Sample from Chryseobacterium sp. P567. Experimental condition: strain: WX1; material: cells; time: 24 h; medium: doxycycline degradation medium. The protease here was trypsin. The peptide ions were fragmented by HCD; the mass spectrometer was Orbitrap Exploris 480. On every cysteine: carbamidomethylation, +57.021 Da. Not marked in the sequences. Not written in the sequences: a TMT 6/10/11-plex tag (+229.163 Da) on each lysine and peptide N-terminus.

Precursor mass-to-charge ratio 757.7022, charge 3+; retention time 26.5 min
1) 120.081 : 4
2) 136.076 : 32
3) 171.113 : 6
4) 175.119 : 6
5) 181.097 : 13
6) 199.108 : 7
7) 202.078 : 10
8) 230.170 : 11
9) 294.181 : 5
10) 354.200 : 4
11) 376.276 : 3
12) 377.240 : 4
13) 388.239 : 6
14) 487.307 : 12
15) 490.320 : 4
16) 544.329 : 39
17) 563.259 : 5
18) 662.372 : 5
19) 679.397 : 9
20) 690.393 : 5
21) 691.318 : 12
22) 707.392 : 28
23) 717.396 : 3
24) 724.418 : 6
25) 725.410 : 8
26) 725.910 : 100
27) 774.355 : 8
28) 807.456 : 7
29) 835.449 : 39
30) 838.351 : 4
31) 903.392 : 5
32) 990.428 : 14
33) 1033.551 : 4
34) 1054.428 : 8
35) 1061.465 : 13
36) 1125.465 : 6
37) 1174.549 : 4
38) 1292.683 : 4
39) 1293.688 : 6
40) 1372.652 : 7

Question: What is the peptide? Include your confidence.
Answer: {"SAVGYQPTLASEM[Oxidation]GAMQER": "99%"}

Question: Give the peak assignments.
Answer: 175.119 y1 +R | 563.259 y4 +MQE | 691.318 y6 +GA | 838.351 y7 +M[Oxidation] | 1054.428 y9 +SE | 1125.465 y10 +A | 388.239 b2 +SA | 487.307 b3 +V | 544.329 b4 +G | 707.392 b5 +Y | 835.449 b6 +Q | 1033.551 b8 +PT | 774.355 y7-CH4SO | 903.392 y8-CH4SO | 990.428 y9-CH4SO | 1061.465 y10-CH4SO | 1174.549 y11-CH4SO | 1372.652 y13-CH4SO | 679.397 a5 | 807.456 a6 | 171.113 internal AV | 181.097 internal PT-H2O | 199.108 internal PT | 136.076 imm Y | 230.170 tag ion